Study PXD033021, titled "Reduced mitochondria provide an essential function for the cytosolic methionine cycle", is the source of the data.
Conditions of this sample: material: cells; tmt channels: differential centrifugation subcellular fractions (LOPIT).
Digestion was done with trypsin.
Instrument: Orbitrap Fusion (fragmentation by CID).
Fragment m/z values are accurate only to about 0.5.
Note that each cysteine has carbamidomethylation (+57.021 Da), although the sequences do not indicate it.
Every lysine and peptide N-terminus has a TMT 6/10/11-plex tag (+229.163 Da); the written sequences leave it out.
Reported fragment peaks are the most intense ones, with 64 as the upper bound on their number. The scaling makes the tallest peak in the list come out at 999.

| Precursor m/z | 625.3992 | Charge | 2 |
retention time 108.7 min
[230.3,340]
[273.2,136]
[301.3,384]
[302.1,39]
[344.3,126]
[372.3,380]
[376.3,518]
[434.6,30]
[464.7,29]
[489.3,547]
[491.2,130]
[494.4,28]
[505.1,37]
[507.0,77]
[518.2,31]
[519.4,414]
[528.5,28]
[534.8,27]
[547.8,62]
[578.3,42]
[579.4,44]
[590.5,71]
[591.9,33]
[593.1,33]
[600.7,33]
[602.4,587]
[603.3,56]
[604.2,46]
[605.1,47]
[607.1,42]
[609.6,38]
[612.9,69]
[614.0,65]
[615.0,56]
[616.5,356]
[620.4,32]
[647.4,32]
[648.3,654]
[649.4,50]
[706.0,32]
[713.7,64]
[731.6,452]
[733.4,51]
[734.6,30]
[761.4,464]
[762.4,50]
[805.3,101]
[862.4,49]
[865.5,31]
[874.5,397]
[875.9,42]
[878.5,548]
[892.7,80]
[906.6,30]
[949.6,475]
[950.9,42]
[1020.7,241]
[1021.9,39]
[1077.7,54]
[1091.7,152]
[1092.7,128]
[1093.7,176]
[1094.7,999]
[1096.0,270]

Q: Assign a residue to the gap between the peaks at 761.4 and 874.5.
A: The interval measures 113.1 and matches leucine or isoleucine (L/I), residue mass 113.1.

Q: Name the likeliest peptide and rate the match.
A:
* AAFEILK (confidence 99%)

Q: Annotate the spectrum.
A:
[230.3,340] ?
[273.2,136] a1
[301.3,384] b1
[302.1,39] ?
[344.3,126] a2
[372.3,380] b2
[376.3,518] y1
[434.6,30] ?
[464.7,29] ?
[489.3,547] y2
[491.2,130] a3
[494.4,28] ?
[505.1,37] ?
[507.0,77] ?
[518.2,31] ?
[519.4,414] b3
[528.5,28] ?
[534.8,27] ?
[547.8,62] ?
[578.3,42] ?
[579.4,44] ?
[590.5,71] ?
[591.9,33] ?
[593.1,33] ?
[600.7,33] ?
[602.4,587] y3
[603.3,56] y3 M+1
[604.2,46] ?
[605.1,47] ?
[607.1,42] ?
[609.6,38] ?
[612.9,69] ?
[614.0,65] ?
[615.0,56] ?
[616.5,356] prec-H2O^2
[620.4,32] a4
[647.4,32] ?
[648.3,654] b4
[649.4,50] b4 M+1
[706.0,32] ?
[713.7,64] ?
[731.6,452] y4
[733.4,51] ?
[734.6,30] ?
[761.4,464] b5
[762.4,50] b5 M+1
[805.3,101] ?
[862.4,49] ?
[865.5,31] ?
[874.5,397] b6
[875.9,42] ?
[878.5,548] y5
[892.7,80] ?
[906.6,30] ?
[949.6,475] y6
[950.9,42] ?
[1020.7,241] ?
[1021.9,39] ?
[1077.7,54] ?
[1091.7,152] ?
[1092.7,128] ?
[1093.7,176] ?
[1094.7,999] ?
[1096.0,270] ?